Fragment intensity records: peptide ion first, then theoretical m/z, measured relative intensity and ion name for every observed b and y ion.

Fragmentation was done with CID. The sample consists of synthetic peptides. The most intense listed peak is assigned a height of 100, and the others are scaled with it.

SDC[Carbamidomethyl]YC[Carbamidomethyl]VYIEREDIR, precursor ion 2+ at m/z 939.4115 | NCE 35
288.203[34.7] (y_2);363.097[0.9] (b_3);403.230[1.5] (y_3);526.160[0.4] (b_4)
532.273[1.5] (y_4);547.285[0.2] (y_8^2);596.820[0.5] (y_9^2);676.835[0.8] (y_10^2)
686.191[0.9] (b_5);688.374[5.8] (y_5);738.300[0.1] (b_11^2);758.367[1.7] (y_11^2)
785.259[0.9] (b_6);817.416[0.8] (y_6);838.382[63.9] (y_12^2);852.356[0.5] (b_13^2)
895.895[0.8] (y_13^2);930.500[7.0] (y_7);948.323[0.6] (b_7);1061.407[0.8] (b_8)
1093.564[1.3] (y_8);1190.449[0.9] (b_9);1192.632[0.4] (y_9);1346.550[1.0] (b_10)
1352.663[0.2] (y_10);1475.593[2.4] (b_11);1515.726[0.1] (y_11);1590.620[100.0] (b_12)
1675.757[0.1] (y_12);1703.704[3.0] (b_13);1790.784[0.1] (y_13)

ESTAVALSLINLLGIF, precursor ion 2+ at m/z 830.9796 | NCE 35
279.170[8.9] (y_2);318.130[5.2] (b_3);336.192[8.4] (y_3);389.167[9.5] (b_4)
449.276[17.2] (y_4);488.235[51.7] (b_5);559.272[43.5] (b_6);562.360[5.9] (y_5)
672.356[100.0] (b_7);676.403[60.4] (y_6);759.388[35.6] (b_8);789.487[31.4] (y_7)
872.472[14.6] (b_9);902.571[26.6] (y_8);985.556[58.2] (b_10);989.603[90.6] (y_9)
1099.599[18.5] (b_11);1102.687[26.3] (y_10);1173.724[34.5] (y_11);1212.683[26.7] (b_12)
1272.793[8.6] (y_12);1325.767[47.6] (b_13);1343.830[3.2] (y_13);1382.789[78.5] (b_14)
1444.877[10.3] (y_14);1495.873[4.1] (b_15)

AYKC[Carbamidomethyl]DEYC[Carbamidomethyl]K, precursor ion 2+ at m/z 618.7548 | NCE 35
235.108[1.4] (b_2);262.120[0.2] (b_4^2);300.128[0.5] (y_4^2);307.143[9.0] (y_2)
363.203[1.6] (b_3);384.155[0.3] (b_6^2);465.687[1.6] (b_7^2);470.207[17.8] (y_3)
501.705[100.0] (y_7^2);523.233[11.7] (b_4);545.702[6.0] (b_8^2);583.236[16.9] (y_8^2)
599.249[27.8] (y_4);638.260[14.0] (b_5);714.276[17.7] (y_5);767.303[11.8] (b_6)
874.307[85.1] (y_6);930.366[10.1] (b_7);1002.402[24.9] (y_7);1090.397[10.3] (b_8)
1165.465[0.2] (y_8)

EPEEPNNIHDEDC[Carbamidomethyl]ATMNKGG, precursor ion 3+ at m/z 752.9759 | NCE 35
227.103[0.2] (b_2);253.623[0.1] (y_5^2);261.156[0.4] (y_3);304.147[0.3] (y_6^2)
339.666[0.3] (y_7^2);356.145[0.2] (b_3);375.199[1.4] (y_4);419.681[0.8] (y_8^2)
477.194[0.4] (y_9^2);485.188[0.4] (b_4);506.239[3.2] (y_5);530.738[0.1] (b_9^2)
582.241[0.2] (b_5);588.252[0.6] (b_10^2);599.229[0.4] (y_11^2);607.287[5.7] (y_6)
652.773[0.3] (b_11^2);667.759[6.6] (y_12^2);678.324[8.8] (y_7);696.284[0.6] (b_6)
710.287[1.8] (b_12^2);724.301[4.1] (y_13^2);781.322[4.0] (y_14^2);790.302[0.2] (b_13^2)
810.326[0.2] (b_7);825.820[0.3] (b_14^2);838.344[3.2] (y_15^2);838.355[3.2] (y_8)
876.344[0.5] (b_15^2);886.870[100.0] (y_16^2);923.411[1.0] (b_8);951.391[4.8] (y_17^2)
953.382[1.0] (y_9);1015.913[2.7] (y_18^2);1060.469[0.1] (b_9);1062.933[0.1] (b_18^2)
1064.439[0.3] (y_19^2);1082.424[0.8] (y_10);1091.444[0.1] (b_19^2);1175.496[0.1] (b_10)
1197.451[0.4] (y_11);1304.539[0.1] (b_11);1334.510[0.1] (y_12);1419.566[0.1] (b_12)
1561.637[0.1] (y_14)

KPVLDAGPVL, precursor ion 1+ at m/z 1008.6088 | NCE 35
325.223[4.3] (b_3);328.223[3.1] (y_3);385.245[2.9] (y_4);438.307[12.3] (b_4)
456.282[5.1] (y_5);553.334[45.0] (b_5);571.309[1.9] (y_6);624.372[42.2] (b_6)
681.393[58.5] (b_7);684.393[11.6] (y_7);778.446[4.7] (b_8);783.461[6.5] (y_8)
877.514[100.0] (b_9);880.514[11.7] (y_9)

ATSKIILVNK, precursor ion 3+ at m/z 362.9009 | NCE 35
131.081[0.7] (y_2^2);147.113[4.5] (y_1);173.092[10.7] (b_2);180.616[1.1] (y_3^2)
237.158[13.1] (y_4^2);251.155[1.1] (b_5^2);260.124[0.6] (b_3);261.156[5.1] (y_2)
293.700[28.5] (y_5^2);307.697[11.6] (b_6^2);350.242[8.0] (y_6^2);360.224[0.3] (y_3)
364.239[0.1] (b_7^2);388.219[2.0] (b_4);413.773[0.7] (b_8^2);414.289[2.4] (y_7^2)
457.805[100.0] (y_8^2);470.795[1.7] (b_9^2);473.308[31.5] (y_4);501.303[10.2] (b_5)
508.329[25.4] (y_9^2);586.392[1.4] (y_5);614.387[10.7] (b_6);699.476[0.7] (y_6)
727.471[2.0] (b_7);826.540[1.1] (b_8);827.571[0.2] (y_7)

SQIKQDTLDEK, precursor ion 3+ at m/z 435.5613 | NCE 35
138.581[0.1] (y_2^2);147.113[0.9] (y_1);216.098[38.9] (b_2);229.142[0.7] (b_4^2)
252.637[1.8] (y_4^2);276.155[37.2] (y_2);293.171[1.2] (b_5^2);303.161[1.9] (y_5^2)
329.182[8.0] (b_3);350.685[6.4] (b_6^2);360.674[1.3] (y_6^2);391.182[12.1] (y_3)
401.209[13.0] (b_7^2);457.277[3.6] (b_4);457.751[3.6] (b_8^2);488.751[16.9] (y_8^2)
504.266[22.6] (y_4);515.264[36.3] (b_9^2);545.293[100.0] (y_9^2);579.786[1.2] (b_10^2)
585.336[1.5] (b_5);605.314[7.5] (y_5);609.322[2.8] (y_10^2);700.362[2.4] (b_6)
720.341[4.2] (y_6);801.410[3.2] (b_7);848.400[2.4] (y_7);914.494[0.1] (b_8)
976.495[0.1] (y_8);1029.521[0.1] (b_9)

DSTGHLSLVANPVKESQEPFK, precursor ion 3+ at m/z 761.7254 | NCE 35
294.181[2.5] (y_2);304.114[0.4] (b_3);306.143[0.4] (b_6^2);361.135[0.6] (b_4)
368.187[0.4] (y_6^2);391.234[20.9] (y_3);406.201[0.5] (b_8^2);455.735[2.1] (b_9^2)
491.254[1.2] (b_10^2);496.756[10.1] (y_8^2);498.194[14.4] (b_5);520.277[4.1] (y_4)
546.290[1.9] (y_9^2);548.275[4.1] (b_11^2);594.817[46.9] (y_10^2);596.801[6.5] (b_12^2)
611.278[20.9] (b_6);646.336[2.1] (b_13^2);648.335[4.1] (y_5);651.838[16.1] (y_11^2)
687.357[16.2] (y_12^2);698.310[9.7] (b_7);710.383[1.3] (b_14^2);735.367[25.8] (y_6)
736.891[18.3] (y_13^2);774.904[6.8] (b_15^2);793.433[27.5] (y_14^2);811.394[10.3] (b_8)
818.420[3.5] (b_16^2);836.949[100.0] (y_15^2);864.410[50.2] (y_7);882.450[7.3] (b_17^2)
893.491[95.2] (y_16^2);910.463[22.4] (b_9);946.971[20.5] (b_18^2);962.020[26.4] (y_17^2)
981.500[21.6] (b_10);992.505[50.5] (y_8);995.497[0.8] (b_19^2);1041.055[12.4] (y_19^2)
1069.032[6.9] (b_20^2);1084.571[0.7] (y_20^2);1091.573[6.4] (y_9);1095.543[36.7] (b_11)
1188.626[20.6] (y_10);1192.596[0.6] (b_12);1291.664[7.8] (b_13);1302.669[3.3] (y_11)
1373.706[2.4] (y_12);1419.759[0.4] (b_14);1472.774[0.5] (y_13);1548.802[0.3] (b_15)
1672.891[0.2] (y_15);1785.974[0.1] (y_16);1892.935[0.1] (b_18);1923.033[0.1] (y_17)

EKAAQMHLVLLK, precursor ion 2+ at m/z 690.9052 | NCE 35
258.145[10.6] (b_2);260.197[22.6] (y_2);329.182[20.9] (b_3);330.163[2.7] (b_6^2)
361.750[1.8] (y_6^2);373.281[43.8] (y_3);398.692[0.4] (b_7^2);400.219[10.6] (b_4)
427.270[2.1] (y_7^2);455.234[3.0] (b_8^2);472.349[37.7] (y_4);491.299[7.4] (y_8^2)
504.768[7.4] (b_9^2);526.818[18.3] (y_9^2);528.278[6.7] (b_5);561.310[28.1] (b_10^2)
562.336[89.0] (y_10^2);585.433[30.3] (y_5);617.852[55.4] (b_11^2);626.384[83.2] (y_11^2)
659.318[42.7] (b_6);722.492[61.6] (y_6);796.377[12.4] (b_7);853.533[83.9] (y_7)
909.461[20.4] (b_8);981.591[61.6] (y_8);1008.530[46.9] (b_9);1052.629[70.6] (y_9)
1121.614[45.2] (b_10);1123.666[100.0] (y_10);1234.698[42.0] (b_11);1251.761[2.5] (y_11)

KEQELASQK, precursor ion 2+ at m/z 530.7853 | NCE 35
217.124[3.9] (y_4^2);258.127[23.5] (b_4^2);258.145[23.5] (b_2);275.171[23.8] (y_2)
314.669[4.6] (b_5^2);338.187[2.7] (y_6^2);350.187[2.0] (b_6^2);362.203[12.5] (y_3)
386.203[7.8] (b_3);393.703[5.5] (b_7^2);402.217[10.8] (y_7^2);433.241[5.4] (y_4)
466.738[100.0] (y_8^2);515.246[27.7] (b_4);546.325[1.7] (y_5);628.330[4.9] (b_5)
675.367[5.0] (y_6);699.367[23.8] (b_6);786.399[44.6] (b_7);803.426[18.8] (y_7)
914.458[94.6] (b_8);932.468[39.8] (y_8)

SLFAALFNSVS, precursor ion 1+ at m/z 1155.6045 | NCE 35
406.193[0.7] (y_4);490.266[2.0] (b_5);553.262[2.4] (y_5);603.350[3.7] (b_6)
666.346[2.8] (y_6);737.383[2.6] (y_7);750.419[8.9] (b_7);808.420[1.9] (y_8)
864.461[12.8] (b_8);951.493[18.3] (b_9);955.488[5.1] (y_9);1050.562[100.0] (b_10)
1068.572[5.4] (y_10)

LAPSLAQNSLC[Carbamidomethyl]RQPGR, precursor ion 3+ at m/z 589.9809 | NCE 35
165.100[0.1] (y_3^2);175.119[0.1] (y_1);185.128[3.5] (b_2);229.130[0.1] (y_4^2)
232.140[0.1] (y_2);282.181[0.2] (b_3);307.180[0.3] (y_5^2);329.193[0.7] (y_3)
369.213[0.7] (b_4);387.195[1.0] (y_6^2);443.737[0.7] (y_7^2);457.252[0.4] (y_4)
482.297[3.2] (b_5);487.253[1.1] (y_8^2);544.275[1.8] (y_9^2);553.334[1.7] (b_6)
608.304[4.3] (y_10^2);613.353[0.3] (y_5);643.823[16.7] (y_11^2);656.346[0.6] (b_12^2)
681.393[0.9] (b_7);700.365[4.4] (y_12^2);720.375[1.9] (b_13^2);743.881[3.4] (y_13^2)
768.901[0.4] (b_14^2);792.407[100.0] (y_14^2);795.436[0.5] (b_8);797.412[0.3] (b_15^2)
827.926[2.2] (y_15^2);882.468[0.4] (b_9);886.468[0.2] (y_7);973.500[0.1] (y_8)
995.552[0.3] (b_10);1155.583[0.1] (b_11);1286.638[0.1] (y_11);1311.684[0.1] (b_12)

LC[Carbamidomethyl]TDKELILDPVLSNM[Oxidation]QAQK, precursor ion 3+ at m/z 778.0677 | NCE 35
274.122[2.5] (b_2);275.171[3.3] (y_2);311.155[1.5] (y_5^2);346.208[7.3] (y_3)
368.176[0.8] (y_6^2);374.171[0.3] (b_6^2);375.170[1.0] (b_3);411.692[1.5] (y_7^2)
430.713[1.0] (b_7^2);468.234[13.0] (y_8^2);474.267[9.6] (y_4);487.255[9.2] (b_8^2)
490.197[1.6] (b_4);517.769[1.0] (y_9^2);543.797[7.7] (b_9^2);566.295[100.0] (y_10^2)
601.310[39.0] (b_10^2);618.292[2.2] (b_5);621.302[11.8] (y_5);623.808[23.2] (y_11^2)
649.837[12.8] (b_11^2);680.350[13.1] (y_12^2);699.371[57.7] (b_12^2);735.345[30.8] (y_6)
747.334[6.2] (b_6);755.913[48.7] (b_13^2);793.435[1.6] (y_14^2);822.377[82.4] (y_7)
856.450[7.5] (b_15^2);860.418[16.0] (b_7);922.003[3.3] (y_16^2);929.968[12.1] (b_16^2)
935.461[43.1] (y_8);973.502[27.8] (b_8);979.517[4.2] (y_17^2);993.997[23.4] (b_17^2)
1029.516[41.6] (b_18^2);1030.041[41.6] (y_18^2);1034.530[6.9] (y_9);1086.586[24.0] (b_9)
1110.056[0.7] (y_19^2);1131.583[30.9] (y_10);1201.613[51.7] (b_10);1246.610[7.4] (y_11)
1298.666[0.3] (b_11);1359.694[0.8] (y_12);1397.734[6.4] (b_12);1510.819[0.6] (b_13)
1597.851[0.2] (b_14);1714.904[0.1] (y_15);1842.999[0.1] (y_16)